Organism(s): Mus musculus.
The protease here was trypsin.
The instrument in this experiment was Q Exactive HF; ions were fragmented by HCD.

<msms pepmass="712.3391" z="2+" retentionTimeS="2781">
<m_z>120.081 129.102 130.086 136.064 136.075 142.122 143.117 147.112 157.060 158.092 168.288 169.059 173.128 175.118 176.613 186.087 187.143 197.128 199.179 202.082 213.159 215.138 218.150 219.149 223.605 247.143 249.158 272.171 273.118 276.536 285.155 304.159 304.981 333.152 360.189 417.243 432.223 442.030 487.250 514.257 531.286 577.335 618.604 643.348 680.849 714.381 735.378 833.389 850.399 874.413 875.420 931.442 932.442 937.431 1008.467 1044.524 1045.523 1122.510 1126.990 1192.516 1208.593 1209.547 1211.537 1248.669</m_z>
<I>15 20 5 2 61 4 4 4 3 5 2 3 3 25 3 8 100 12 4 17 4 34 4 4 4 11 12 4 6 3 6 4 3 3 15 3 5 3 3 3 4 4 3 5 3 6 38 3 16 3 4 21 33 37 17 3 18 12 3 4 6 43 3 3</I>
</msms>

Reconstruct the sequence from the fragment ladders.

Neutral precursor mass: 1422.664 Da, from m/z 712.3391 at charge 2+.

y ladder (C-terminus first), start = water + proton (19.018):
y1 175.118: +156.100 = R
y2 304.159: +129.041 = E
y3 417.243: +113.084 = L/I
y4 531.286: +114.043 = N
y6 735.378: +204.092 = a gap that may be F + G (this step gives no order)
y7 850.399: +115.021 = D
y8 937.431: +87.032 = S
y9 1008.467: +71.036 = A
y10 1122.510: +114.043 = N
y11 1209.547: +87.037 = S
Delta (MH+ - last y): 214.12 = a gap that may be L/I + T (this step gives no order)

In the b series, reading runs from the N-terminus and begins at a proton (1.007):
b2 215.138: +214.131 = a gap that may be L/I + T (this step gives no order)
b 487.250: +272.112 = residues left unassigned

Sequence with mass gaps: <214.131>SNASD<204.092>NLER. Any L could be I.

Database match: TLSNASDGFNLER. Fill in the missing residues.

Gap 214.131 -> TL (214.132)
Gap 204.092 -> GF (204.090)
Calculated mass 1422.674 Da; observed 1422.664 Da.

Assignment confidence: 99%
Marked peaks: 187.143 [a(2)], 1209.547 [y(11)], 735.378 [y(6)], 937.431 [y(8)], 215.138 [b(2)], 175.118 [y(1)], 202.082 [internal SN], 1008.467 [y(9)], 850.399 [y(7)], 120.081 [imm. F], 1122.510 [y(10)], 197.128 [b(2)-H2O], 186.087 [internal NA], 273.118 [internal SNA], 432.223 [internal GFNL], 158.092 [y(1)-NH3], 531.286 [y(4)], 304.159 [y(2)], 1192.516 [y(11)-NH3], 417.243 [y(3)], 487.250 [b(5)], 514.257 [y(4)-NH3]